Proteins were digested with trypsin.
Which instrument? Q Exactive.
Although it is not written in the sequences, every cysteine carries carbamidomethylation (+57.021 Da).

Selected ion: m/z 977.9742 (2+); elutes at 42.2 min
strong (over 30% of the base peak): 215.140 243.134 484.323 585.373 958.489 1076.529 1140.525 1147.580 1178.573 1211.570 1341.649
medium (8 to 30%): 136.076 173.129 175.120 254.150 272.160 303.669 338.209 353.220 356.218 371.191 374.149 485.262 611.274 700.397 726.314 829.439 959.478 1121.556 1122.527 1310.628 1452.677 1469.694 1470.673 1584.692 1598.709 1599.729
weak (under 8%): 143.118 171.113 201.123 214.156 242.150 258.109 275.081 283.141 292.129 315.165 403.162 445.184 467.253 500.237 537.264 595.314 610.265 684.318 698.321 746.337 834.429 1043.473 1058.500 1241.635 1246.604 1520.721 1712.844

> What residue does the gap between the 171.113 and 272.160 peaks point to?
Observed difference: 101.047. Matching residue: threonine (T). Residue mass: 101.048.

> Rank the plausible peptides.
GITVNCVAPGFIDTDM(+15.99)TK [99%]

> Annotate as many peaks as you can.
{"1140.525": "y10", "1076.529": "y10-CH4SO", "1211.570": "y11", "254.150": "b3-H2O", "272.160": "b3", "1470.673": "y13", "611.274": "y5", "374.149": "internal VNC", "1122.527": "y10-H2O", "1310.628": "y12", "1584.692": "y14", "1452.677": "y13-H2O", "353.220": "b4-H2O", "485.262": "b5", "143.118": "a2", "1043.473": "y9", "467.253": "b5-H2O", "171.113": "b2", "445.184": "internal NCVA", "315.165": "internal TVN"}